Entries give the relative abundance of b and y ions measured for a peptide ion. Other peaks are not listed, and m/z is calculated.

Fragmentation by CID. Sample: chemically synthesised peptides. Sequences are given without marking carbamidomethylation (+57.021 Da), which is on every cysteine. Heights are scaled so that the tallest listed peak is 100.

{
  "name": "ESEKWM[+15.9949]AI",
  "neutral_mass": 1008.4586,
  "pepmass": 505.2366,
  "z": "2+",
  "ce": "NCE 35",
  "data": [[439.689,100,"b7++"],[203.139,93,"y2"],[536.254,54,"y4"],[350.174,33,"y3"],[474.219,33,"b4"],[440.715,30,"y7++"],[664.349,30,"y5"],[807.334,30,"b6"],[878.371,30,"b7"],[793.391,17,"y6"],[660.299,9,"b5"],[397.199,7,"y6++"],[404.171,7,"b6++"],[217.082,4,"b2"],[346.124,4,"b3"]]
}

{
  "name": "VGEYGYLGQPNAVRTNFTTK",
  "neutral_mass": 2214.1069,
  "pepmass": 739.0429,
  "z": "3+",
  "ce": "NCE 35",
  "data": [[717.378,100,"y13++"],[883.963,81,"y16++"],[773.920,59,"y14++"],[965.495,45,"y17++"],[855.452,33,"y15++"],[966.537,18,"y8"],[688.868,17,"y12++"],[782.372,13,"b7"],[1058.526,12,"y19++"],[669.288,9,"b6"],[449.203,6,"b4"],[967.452,6,"b9"],[286.140,5,"b3"],[1030.016,5,"y18++"],[506.225,3,"b5"],[711.367,3,"y6"],[839.393,3,"b8"],[496.277,1,"y4"]]
}

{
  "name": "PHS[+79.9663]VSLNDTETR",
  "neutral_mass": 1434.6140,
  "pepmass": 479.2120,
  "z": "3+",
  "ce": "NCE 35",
  "data": [[408.176,100,"b7++"],[465.689,85,"b8++"],[621.284,78,"y5"],[506.257,74,"y4"],[405.209,69,"y3"],[368.167,54,"y6++"],[516.213,41,"b9++"],[701.302,40,"b6"],[735.327,40,"y6"],[276.167,39,"y2"],[351.155,39,"b6++"],[424.709,34,"y7++"],[588.218,26,"b5"],[201.562,15,"b3++"],[253.632,15,"y4++"],[402.117,15,"b3"],[580.735,12,"b10++"],[235.119,9,"b2"],[175.119,8,"y1"],[311.146,8,"y5++"],[815.345,8,"b7"],[294.613,5,"b5++"],[631.258,5,"b11++"],[251.096,4,"b4++"],[501.186,4,"b4"],[601.258,4,"y10++"],[203.108,2,"y3++"],[517.759,2,"y9++"],[930.372,2,"b8"],[848.411,1,"y7"]]
}

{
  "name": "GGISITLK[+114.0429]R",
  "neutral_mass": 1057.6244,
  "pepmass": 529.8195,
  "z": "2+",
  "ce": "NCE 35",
  "data": [[631.389,100,"y4"],[417.257,33,"y2"],[831.505,25,"y6"],[472.798,23,"y7++"],[744.473,23,"y5"],[416.256,12,"y6++"],[428.250,11,"b5"],[501.309,11,"y8++"],[315.166,9,"b4"],[175.119,6,"y1"],[884.520,6,"b8"],[228.134,4,"b3"],[642.382,4,"b7"],[316.198,2,"y4++"],[372.740,2,"y5++"]]
}

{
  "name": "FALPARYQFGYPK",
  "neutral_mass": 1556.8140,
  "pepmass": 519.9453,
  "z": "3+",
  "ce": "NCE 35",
  "data": [[670.362,100,"y11++"],[613.819,94,"y10++"],[219.113,28,"b2"],[332.197,18,"b3"],[706.362,13,"b12++"],[410.229,6,"b7++"],[611.319,6,"y5"],[529.775,3,"y8++"],[565.293,3,"y9++"],[474.259,1,"b8++"]]
}

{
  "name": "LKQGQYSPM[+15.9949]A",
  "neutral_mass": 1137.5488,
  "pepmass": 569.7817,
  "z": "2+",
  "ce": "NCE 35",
  "data": [[805.420,100,"b7"],[334.143,97,"y3"],[718.388,81,"b6"],[421.175,71,"y4"],[897.377,68,"y8"],[525.258,42,"b9++"],[555.325,42,"b5"],[242.186,20,"b2"],[237.090,12,"y2"],[584.238,11,"y5"],[370.245,9,"b3"],[513.240,9,"y9++"],[769.319,9,"y7"],[427.266,8,"b4"],[712.297,8,"y6"],[902.473,5,"b8"],[403.214,3,"b7++"],[451.740,2,"b8++"],[1025.472,2,"y9"]]
}

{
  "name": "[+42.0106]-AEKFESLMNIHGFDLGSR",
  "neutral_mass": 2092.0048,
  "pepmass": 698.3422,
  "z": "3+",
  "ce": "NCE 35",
  "data": [[861.917,100,"y15++"],[751.373,87,"y7"],[432.257,65,"y4"],[888.432,60,"y8"],[831.385,48,"b14++"],[788.383,36,"y14++"],[723.862,26,"y13++"],[444.720,23,"y8++"],[623.803,17,"y11++"],[671.827,14,"b11++"],[680.346,14,"y12++"],[925.965,13,"y16++"],[558.283,11,"y10++"],[518.261,10,"b4"],[547.283,10,"y5"],[647.304,9,"b5"],[847.420,9,"b7"],[501.262,8,"y9++"],[1092.503,8,"b9"],[1205.587,8,"b10"],[1115.559,7,"y10"],[1001.516,6,"y9"],[603.297,5,"b10++"],[371.193,4,"b3"],[734.336,4,"b6"],[319.172,3,"y3"],[978.460,3,"b8"],[1246.600,3,"y11"],[990.486,2,"y17++"],[324.155,1,"b5++"],[546.755,1,"b9++"],[773.872,1,"b13++"],[916.438,1,"b16++"]]
}

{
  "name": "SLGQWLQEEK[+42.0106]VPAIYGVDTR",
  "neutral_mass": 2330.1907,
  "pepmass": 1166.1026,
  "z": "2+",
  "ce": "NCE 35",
  "data": [[991.521,100,"y9"],[1340.684,32,"b11"],[1090.589,15,"y10"],[710.347,14,"y6"],[1621.858,7,"b14"],[1241.616,6,"b10"],[1260.695,6,"y11"],[1389.737,6,"y12"],[547.283,5,"y5"],[823.431,5,"y7"],[1518.780,5,"y13"],[1646.838,4,"y14"],[973.505,3,"y16++"],[1784.922,3,"b15"],[685.367,2,"b6"],[894.468,2,"y8"],[942.468,2,"b8"],[1071.510,2,"b9"],[1508.774,2,"b13"],[1759.922,2,"y15"],[391.194,1,"y3"],[813.425,1,"b7"],[1941.012,1,"b17"]]
}

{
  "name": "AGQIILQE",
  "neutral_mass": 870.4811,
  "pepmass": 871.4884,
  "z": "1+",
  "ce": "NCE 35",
  "data": [[596.377,100,"b6"],[483.293,90,"b5"],[724.435,61,"b7"],[370.208,32,"b4"],[502.287,23,"y4"],[743.430,16,"y6"],[389.203,6,"y3"],[615.371,6,"y5"],[257.124,3,"b3"],[276.119,3,"y2"]]
}

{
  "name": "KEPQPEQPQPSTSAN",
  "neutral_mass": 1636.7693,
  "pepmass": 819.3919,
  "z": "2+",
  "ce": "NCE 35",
  "data": [[1062.521,100,"b9"],[801.374,80,"y8"],[1155.528,64,"y11"],[576.262,60,"y6"],[837.410,56,"b7"],[753.365,50,"b14++"],[483.256,40,"b4"],[709.352,26,"b6"],[1380.639,22,"y13"],[717.847,14,"b13++"],[580.309,12,"b5"],[929.432,12,"y9"],[1347.654,10,"b12"],[1246.606,9,"b11"],[674.331,8,"b12++"],[355.198,6,"b3"],[934.463,5,"b8"],[392.178,3,"y4"],[704.321,3,"y7"],[258.145,2,"b2"],[623.807,2,"b11++"],[1159.574,2,"b10"],[1434.686,2,"b13"],[291.130,1,"y3"]]
}

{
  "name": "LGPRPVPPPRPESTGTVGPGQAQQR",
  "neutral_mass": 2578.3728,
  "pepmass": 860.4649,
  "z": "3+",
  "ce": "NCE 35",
  "data": [[1078.564,100,"y21++"],[980.503,55,"y19++"],[841.427,31,"y8"],[647.375,26,"b12++"],[620.388,18,"b6"],[898.494,18,"b18++"],[534.327,17,"b10++"],[784.406,16,"y7"],[1286.645,16,"y13"],[1039.561,14,"b21++"],[1203.138,14,"b24++"],[1139.109,13,"b23++"],[1512.740,13,"y15"],[424.267,12,"b4"],[1075.079,12,"b22++"],[940.496,10,"y9"],[869.984,8,"b17++"],[1098.565,8,"y11"],[834.924,7,"y16++"],[975.531,7,"b20++"],[820.449,6,"b16++"],[931.977,6,"y18++"],[407.750,5,"b8++"],[717.441,5,"b7"],[1041.544,5,"y10"],[1199.613,5,"y12"],[431.236,4,"y3"],[502.273,4,"y4"],[690.891,4,"b13++"],[769.926,4,"b15++"],[687.353,3,"y6"],[814.493,3,"b8"],[883.451,3,"y17++"],[359.224,2,"b7++"],[392.707,2,"y7++"],[582.854,2,"b11++"],[630.332,2,"y5"],[741.415,2,"b14++"],[756.874,2,"y15++"],[947.021,2,"b19++"],[1030.038,2,"y20++"],[1067.647,2,"b10"],[310.698,1,"b6++"],[421.217,1,"y8++"],[521.319,1,"b5"],[643.826,1,"y13++"],[1156.615,1,"y22++"]]
}

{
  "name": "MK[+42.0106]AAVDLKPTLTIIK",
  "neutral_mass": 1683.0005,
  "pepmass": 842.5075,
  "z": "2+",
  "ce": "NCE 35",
  "data": [[785.513,100,"y7"],[1141.719,95,"y10"],[1026.692,76,"y9"],[1382.862,46,"y13"],[913.608,45,"y8"],[1240.787,45,"y11"],[691.935,43,"y13++"],[373.190,41,"b3"],[1311.825,40,"y12"],[771.407,38,"b7"],[658.323,29,"b6"],[656.416,26,"y12++"],[444.228,24,"b4"],[543.296,21,"b5"],[302.153,20,"b2"],[1424.818,20,"b13"],[769.455,16,"b14++"],[776.987,15,"y14++"],[899.502,13,"b8"],[474.329,11,"y4"],[712.913,11,"b13++"],[1537.902,11,"b14"],[1210.686,10,"b11"],[688.460,6,"y6"],[260.197,5,"y2"],[450.255,4,"b8++"],[513.850,3,"y9++"],[571.363,3,"y10++"],[587.413,3,"y5"],[996.555,3,"b9"],[1097.602,3,"b10"],[457.308,2,"y8++"],[605.847,2,"b11++"],[620.897,2,"y11++"],[386.207,1,"b7++"],[393.260,1,"y7++"],[549.305,1,"b10++"]]
}

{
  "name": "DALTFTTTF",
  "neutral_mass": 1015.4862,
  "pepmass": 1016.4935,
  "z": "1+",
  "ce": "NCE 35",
  "data": [[851.415,100,"b8"],[649.319,40,"b6"],[750.367,40,"b7"],[717.345,20,"y6"],[548.271,14,"b5"],[616.298,14,"y5"],[830.429,8,"y7"],[401.203,6,"b4"],[469.229,6,"y4"]]
}